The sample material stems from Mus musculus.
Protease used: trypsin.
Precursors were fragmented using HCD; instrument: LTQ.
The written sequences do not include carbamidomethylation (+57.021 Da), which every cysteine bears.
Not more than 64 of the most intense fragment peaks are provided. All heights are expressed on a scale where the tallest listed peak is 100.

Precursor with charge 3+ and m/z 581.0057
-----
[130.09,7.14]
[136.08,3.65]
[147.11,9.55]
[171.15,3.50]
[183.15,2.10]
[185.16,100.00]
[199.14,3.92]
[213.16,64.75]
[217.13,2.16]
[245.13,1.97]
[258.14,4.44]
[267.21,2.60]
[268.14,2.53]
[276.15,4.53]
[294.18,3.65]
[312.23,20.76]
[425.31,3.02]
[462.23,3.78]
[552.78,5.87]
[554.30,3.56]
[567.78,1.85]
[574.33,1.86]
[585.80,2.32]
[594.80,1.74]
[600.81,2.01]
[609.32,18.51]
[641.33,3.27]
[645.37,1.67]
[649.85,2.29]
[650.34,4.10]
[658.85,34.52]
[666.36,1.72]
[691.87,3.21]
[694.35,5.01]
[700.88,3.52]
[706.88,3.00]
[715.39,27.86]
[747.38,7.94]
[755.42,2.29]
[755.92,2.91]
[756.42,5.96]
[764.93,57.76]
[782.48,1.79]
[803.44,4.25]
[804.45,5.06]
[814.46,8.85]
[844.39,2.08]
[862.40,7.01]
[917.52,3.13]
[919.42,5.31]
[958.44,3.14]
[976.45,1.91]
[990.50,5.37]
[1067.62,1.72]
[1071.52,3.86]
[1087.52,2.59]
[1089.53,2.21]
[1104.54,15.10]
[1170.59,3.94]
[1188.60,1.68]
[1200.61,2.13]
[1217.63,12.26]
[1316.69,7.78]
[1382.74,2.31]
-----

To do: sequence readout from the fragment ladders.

Since the precursor at m/z 581.0057 has charge 3+, its neutral mass is 1739.995 Da.

The y-ion series, read from the C-terminus, with a start of 19.018 (water plus a proton):
y1 147.11: +128.09 = K
y2 276.15: +129.04 = E
y3 462.23: +186.08 = W
y5 747.38: +285.15 = a gap, perhaps E + R, or V + W
y6 862.40: +115.02 = D
y7 990.50: +128.10 = K
y8 1104.54: +114.04 = N
y9 1217.63: +113.09 = L/I
y10 1316.69: +99.06 = V
From the last y ion to the intact peptide (MH+): 424.31 = residues left unassigned

From the N-terminus, the b series, with one proton (1.007) as its origin:
b2 213.16: +212.15 = a gap, perhaps L/I + V
b3 312.23: +99.07 = V
b4 425.31: +113.08 = L/I

Putting the steps together: [gap 212.15]VLVLNKD[gap 285.15]WEK. This is not a full sequence. Any L could be I.

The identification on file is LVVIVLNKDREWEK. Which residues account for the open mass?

212.15: LV, 212.152 by calculation
285.15: RE, 285.144 by calculation
Peptide mass: 1739.993 Da (calculated).

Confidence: confident
Assignments: y1-NH3 = 130.09; y1 = 147.11; int(VV-CO) = 171.15; a2 = 185.16; int(VV) = 199.14; b2 = 213.16; y2-H2O = 258.14; y2 = 276.15; b3 = 312.23; b4 = 425.31; y3 = 462.23; y8++ = 552.78; y9-NH3++ = 600.81; y9++ = 609.32; y10-H2O++ = 649.85; y10-NH3++ = 650.34; y10++ = 658.85; y11-NH3++ = 706.88; y11++ = 715.39; y5 = 747.38; y12-H2O++ = 755.92; y12-NH3++ = 756.42; y12++ = 764.93; y13++ = 814.46; y6-H2O = 844.39; y6 = 862.40; y7 = 990.50; y8-NH3 = 1087.52; y8 = 1104.54; y9-NH3 = 1200.61; y9 = 1217.63; y10 = 1316.69